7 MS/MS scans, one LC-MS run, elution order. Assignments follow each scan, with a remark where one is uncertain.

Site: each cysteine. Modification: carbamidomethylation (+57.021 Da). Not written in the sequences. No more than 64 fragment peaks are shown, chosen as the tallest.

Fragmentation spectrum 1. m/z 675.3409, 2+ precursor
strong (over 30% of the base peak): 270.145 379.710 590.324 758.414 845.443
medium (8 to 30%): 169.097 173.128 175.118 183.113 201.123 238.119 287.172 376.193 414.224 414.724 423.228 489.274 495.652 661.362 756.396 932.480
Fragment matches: -
Call: not identified
Observed mass: 1348.667 Da

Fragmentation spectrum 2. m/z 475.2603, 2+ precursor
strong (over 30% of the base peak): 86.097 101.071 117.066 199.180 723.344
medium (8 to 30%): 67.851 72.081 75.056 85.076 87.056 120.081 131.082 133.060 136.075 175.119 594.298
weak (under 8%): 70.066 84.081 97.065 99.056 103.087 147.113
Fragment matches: -
Call: unassigned
Observed mass: 948.506 Da

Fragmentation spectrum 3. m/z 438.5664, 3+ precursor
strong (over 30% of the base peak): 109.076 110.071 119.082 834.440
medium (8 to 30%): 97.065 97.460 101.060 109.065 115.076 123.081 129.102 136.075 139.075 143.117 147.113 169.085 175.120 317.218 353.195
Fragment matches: -
Call: none found
Observed mass: 1312.677 Da

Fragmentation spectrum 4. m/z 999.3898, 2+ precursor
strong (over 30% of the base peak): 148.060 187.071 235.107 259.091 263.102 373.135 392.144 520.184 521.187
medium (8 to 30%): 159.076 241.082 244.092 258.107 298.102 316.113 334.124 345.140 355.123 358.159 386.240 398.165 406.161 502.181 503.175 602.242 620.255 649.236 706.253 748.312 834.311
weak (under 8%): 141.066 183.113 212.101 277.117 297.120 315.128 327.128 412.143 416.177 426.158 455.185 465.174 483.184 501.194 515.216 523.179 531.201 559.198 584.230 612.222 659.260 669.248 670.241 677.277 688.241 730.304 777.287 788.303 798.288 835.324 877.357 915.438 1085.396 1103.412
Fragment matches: -
Call: no confident match
Observed mass: 1996.765 Da

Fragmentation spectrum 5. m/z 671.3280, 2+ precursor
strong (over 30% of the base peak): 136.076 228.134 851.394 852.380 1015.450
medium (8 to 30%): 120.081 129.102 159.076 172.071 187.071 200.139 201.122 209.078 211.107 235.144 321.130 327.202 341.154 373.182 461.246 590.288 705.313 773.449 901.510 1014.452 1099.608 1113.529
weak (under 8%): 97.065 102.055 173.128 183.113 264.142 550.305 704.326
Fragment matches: -
Call: unassigned
Observed mass: 1340.641 Da

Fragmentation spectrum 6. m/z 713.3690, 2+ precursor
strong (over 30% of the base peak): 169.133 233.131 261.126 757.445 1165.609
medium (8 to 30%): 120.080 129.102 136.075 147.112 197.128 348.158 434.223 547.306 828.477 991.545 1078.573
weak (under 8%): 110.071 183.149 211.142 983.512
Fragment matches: -
Call: unknown
Observed mass: 1424.723 Da

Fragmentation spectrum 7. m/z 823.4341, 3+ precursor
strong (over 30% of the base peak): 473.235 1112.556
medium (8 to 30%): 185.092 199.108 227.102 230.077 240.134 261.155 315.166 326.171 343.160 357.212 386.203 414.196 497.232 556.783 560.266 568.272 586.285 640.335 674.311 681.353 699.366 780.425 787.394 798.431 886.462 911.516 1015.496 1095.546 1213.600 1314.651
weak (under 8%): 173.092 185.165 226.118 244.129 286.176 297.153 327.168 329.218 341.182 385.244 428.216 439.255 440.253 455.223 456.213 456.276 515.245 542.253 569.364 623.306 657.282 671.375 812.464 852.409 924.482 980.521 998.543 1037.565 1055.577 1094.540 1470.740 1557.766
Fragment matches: -
Call: unidentified
Observed mass: 2467.280 Da

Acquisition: Sampled organism(s): Chlamydomonas reinhardtii. Soluble secretome of mating Chlamydomonas reinhardtii gametes (plus and minus mixed) was analysed to find proteases and cleaved extracellular matrix proteins such as pherophorins. Proteins were fractionated by SDS-PAGE gel slices and identified by LC-MS/MS. Runs are replicate secretome preparations without a comparison between conditions. Recorded for this sample: material: soluble secretome of mating gametes; extract: SDS-PAGE gel slice, tryptic digest. Digestion enzyme: trypsin. Acquisition instrument: Orbitrap Fusion.